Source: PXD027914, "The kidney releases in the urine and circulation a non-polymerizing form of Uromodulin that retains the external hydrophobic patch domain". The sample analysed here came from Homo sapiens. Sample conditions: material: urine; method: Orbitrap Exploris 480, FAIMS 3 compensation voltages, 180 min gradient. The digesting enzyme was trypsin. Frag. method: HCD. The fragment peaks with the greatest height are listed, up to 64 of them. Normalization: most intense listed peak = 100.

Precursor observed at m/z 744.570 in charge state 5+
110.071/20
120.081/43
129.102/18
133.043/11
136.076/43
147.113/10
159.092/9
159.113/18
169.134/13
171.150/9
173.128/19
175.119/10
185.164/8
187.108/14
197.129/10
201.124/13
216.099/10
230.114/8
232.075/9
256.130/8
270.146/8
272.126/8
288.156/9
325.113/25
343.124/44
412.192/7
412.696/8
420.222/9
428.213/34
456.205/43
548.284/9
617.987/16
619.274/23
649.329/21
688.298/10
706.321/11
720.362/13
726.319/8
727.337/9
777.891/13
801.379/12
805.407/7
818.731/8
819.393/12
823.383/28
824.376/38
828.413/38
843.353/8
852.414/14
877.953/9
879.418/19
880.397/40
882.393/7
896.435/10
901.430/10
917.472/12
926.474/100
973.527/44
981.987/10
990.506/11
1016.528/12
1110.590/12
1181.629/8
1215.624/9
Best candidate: (-17.03)-QSSGLYSLSSVVSVTSSSQPVTC(+57.02)NVAHPATNTKVDK
Estimated probability: 0.90
Lower-ranked matches: -
Calculated monoisotopic mass: 3717.8156 Da | Explained intensity: 62% | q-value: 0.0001 | Measured neutral mass: 3717.814 Da | Order not fixed by the main ion series: Q1-G4, S7-L8, S9-S18, C23-V25, P28-D35
Peak annotations:
110.071/20 (immonium H)
120.081/43 (?)
129.102/18 (y1-H2O)
133.043/11 (immonium C(cam))
136.076/43 (immonium Y)
147.113/10 (y1)
159.092/9 (?)
159.113/18 (int(SV-CO))
169.134/13 (int(PV-CO))
171.150/9 (?)
173.128/19 (int(SL-CO))
175.119/10 (?)
185.164/8 (?)
187.108/14 (int(SV))
197.129/10 (int(PV))
201.124/13 (int(SL))
216.099/10 (int(SQ))
230.114/8 (?)
232.075/9 (?)
256.130/8 (?)
270.146/8 (int(PAT))
272.126/8 (?)
288.156/9 (int(SLS))
325.113/25 (b4-H2O)
343.124/44 (b4)
412.192/7 (?)
412.696/8 (?)
420.222/9 (?)
428.213/34 (a5)
456.205/43 (b5)
548.284/9 (?)
617.987/16 (y17^3)
619.274/23 (b6)
649.329/21 (?)
688.298/10 (b7-H2O)
706.321/11 (?)
720.362/13 (?)
726.319/8 (?)
727.337/9 (?)
777.891/13 (y14^2)
801.379/12 (b8-H2O)
805.407/7 (?)
818.731/8 (?)
819.393/12 (b8)
823.383/28 (?)
824.376/38 (?)
828.413/38 (y15^2)
843.353/8 (?)
852.414/14 (?)
877.953/9 (y16^2)
879.418/19 (?)
880.397/40 (?)
882.393/7 (?)
896.435/10 (?)
901.430/10 (?)
917.472/12 (y17-H2O^2)
926.474/100 (y17^2)
973.527/44 (y9)
981.987/10 (y18-NH3^2)
990.506/11 (y18^2)
1016.528/12 (?)
1110.590/12 (y10)
1181.629/8 (y11)
1215.624/9 (?)